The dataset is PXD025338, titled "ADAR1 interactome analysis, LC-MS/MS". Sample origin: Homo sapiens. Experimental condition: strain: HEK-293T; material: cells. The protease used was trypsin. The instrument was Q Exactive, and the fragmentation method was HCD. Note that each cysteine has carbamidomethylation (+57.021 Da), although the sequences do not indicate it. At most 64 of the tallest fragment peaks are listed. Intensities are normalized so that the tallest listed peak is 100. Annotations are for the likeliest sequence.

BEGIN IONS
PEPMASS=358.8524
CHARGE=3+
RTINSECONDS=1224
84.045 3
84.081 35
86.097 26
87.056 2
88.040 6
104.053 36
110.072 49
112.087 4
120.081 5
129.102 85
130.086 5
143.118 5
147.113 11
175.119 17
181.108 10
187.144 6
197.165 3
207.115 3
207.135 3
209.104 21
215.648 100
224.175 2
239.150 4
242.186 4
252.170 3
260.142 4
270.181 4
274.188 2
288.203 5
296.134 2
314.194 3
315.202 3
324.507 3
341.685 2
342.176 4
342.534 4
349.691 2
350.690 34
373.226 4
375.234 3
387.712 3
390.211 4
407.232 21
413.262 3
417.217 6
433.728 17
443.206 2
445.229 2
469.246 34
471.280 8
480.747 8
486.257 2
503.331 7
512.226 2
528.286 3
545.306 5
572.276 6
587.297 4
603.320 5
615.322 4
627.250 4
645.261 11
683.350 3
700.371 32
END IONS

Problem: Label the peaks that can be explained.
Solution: y1+ at 175.119; y3++ at 215.648; y6++ at 390.211; y7++ at 433.728; y8++ at 469.246; b2+ at 209.104; b3+ at 296.134; b4+ at 443.206; b6+ at 645.261; y2-NH3+ at 314.194; y3-NH3+ at 413.262; y3-NH3++ at 207.135; y4-NH3+ at 528.286; y5-NH3+ at 615.322; b5-H2O+ at 512.226; b6-H2O+ at 627.250; a2+ at 181.108; immonium D at 88.040; immonium H at 110.072; immonium R-NH3 at 112.087; immonium F at 120.081

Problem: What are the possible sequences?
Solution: HASFSDVRR
Certainty: firm
Alternative assignments: none found

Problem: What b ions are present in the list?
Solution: b2, b3, b4 and b6.

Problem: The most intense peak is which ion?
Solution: The peak at m/z 215.648 is the ion y3++, which here means the last 3 residues (VRR), charge 2+.